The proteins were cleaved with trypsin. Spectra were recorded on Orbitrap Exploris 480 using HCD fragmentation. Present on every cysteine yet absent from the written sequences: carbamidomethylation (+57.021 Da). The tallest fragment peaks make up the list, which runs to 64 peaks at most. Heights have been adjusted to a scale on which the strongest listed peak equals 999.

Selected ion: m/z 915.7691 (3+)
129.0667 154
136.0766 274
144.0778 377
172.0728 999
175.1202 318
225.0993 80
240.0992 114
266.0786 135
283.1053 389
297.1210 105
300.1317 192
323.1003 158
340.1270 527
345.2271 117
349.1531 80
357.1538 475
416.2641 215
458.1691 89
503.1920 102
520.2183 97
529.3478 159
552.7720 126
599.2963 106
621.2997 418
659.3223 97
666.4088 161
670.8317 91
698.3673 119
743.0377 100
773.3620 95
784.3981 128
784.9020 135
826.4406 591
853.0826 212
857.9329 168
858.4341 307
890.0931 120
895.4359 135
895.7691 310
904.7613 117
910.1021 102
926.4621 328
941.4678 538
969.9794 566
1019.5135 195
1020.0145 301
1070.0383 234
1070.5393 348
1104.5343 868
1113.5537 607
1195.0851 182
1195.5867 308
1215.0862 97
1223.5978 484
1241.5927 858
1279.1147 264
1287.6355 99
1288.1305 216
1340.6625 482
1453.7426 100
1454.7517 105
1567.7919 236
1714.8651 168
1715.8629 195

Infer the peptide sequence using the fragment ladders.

For precursor m/z 915.7691 and charge 3+: neutral mass 2744.285 Da.

y ladder as read from the C-terminus, with water plus a proton (19.018) as the base:
y1 175.1202: +156.1024 = R
y3 345.2271: +170.1069 = a gap consistent with A + V, or G + L/I
y4 416.2641: +71.0370 = A
y5 529.3478: +113.0837 = L/I
y6 666.4088: +137.0610 = H
y7 826.4406: +160.0318 = C(+57.02)
y8 941.4678: +115.0272 = D
y9 1104.5343: +163.0665 = Y
y10 1241.5927: +137.0584 = H
y11 1340.6625: +99.0698 = V
y12 1453.7426: +113.0801 = L/I
y13 1567.7919: +114.0493 = N
y14 1714.8651: +147.0732 = F
Interval from the last y ion to the full peptide (MH+): 1030.43 = a gap (residues unknown)

b ladder from the N-terminus, baseline proton = 1.007:
b ion 172.0728: +171.0655 = a gap consistent with G + N
b ion 300.1317: +128.0589 = Q
b ion 357.1538: +57.0221 = G
b ion 520.2183: +163.0645 = Y

From b 520.2183, y 1714.8651 and the neutral mass: 511.22 = a gap (residues unknown)

From these steps alone: {171.0655}QGY{511.22}FNLVHYDCHLA{170.1069}R. Read L as L or I.

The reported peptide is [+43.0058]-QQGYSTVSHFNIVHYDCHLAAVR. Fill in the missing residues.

171.0655 Da is [+43.0058]-Q, whose residues add up to 171.064.
511.22 Da is STVSH, whose residues add up to 511.239.
170.1069 Da is AV, whose residues add up to 170.106.
The whole peptide comes to 2744.288 Da, against 2744.285 measured.

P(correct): 85%
Explained peaks:
136.08	imm(Y)
144.08	a1
172.07	b1
175.12	y1
225.10	int. SH
283.11	b2-NH3
300.13	b2
340.13	b3-NH3
345.23	y3
349.15	int. QGY
357.15	b3
416.26	y4
503.19	b4-NH3
520.22	b4
529.35	y5
552.77	y9^2
621.30	y10^2
666.41	y6
670.83	y11^2
784.40	y13^2
784.90	y13^2+i
826.44	y7
857.93	y14^2
858.43	y14^2+i
910.10	precursor-NH3^3
926.46	y15^2
941.47	y8
969.98	y16^2
1019.51	y17^2
1020.01	y17^2+i
1070.04	y18^2
1070.54	y18^2+i
1104.53	y9
1113.55	y19^2
1195.09	y20^2
1195.59	y20^2+i
1215.09	y21-NH3^2
1223.60	y21^2
1241.59	y10
1279.11	y22-NH3^2
1287.64	y22^2
1288.13	y22^2+i
1340.66	y11
1453.74	y12
1454.75	y12+i
1567.79	y13
1714.87	y14
1715.86	y14+i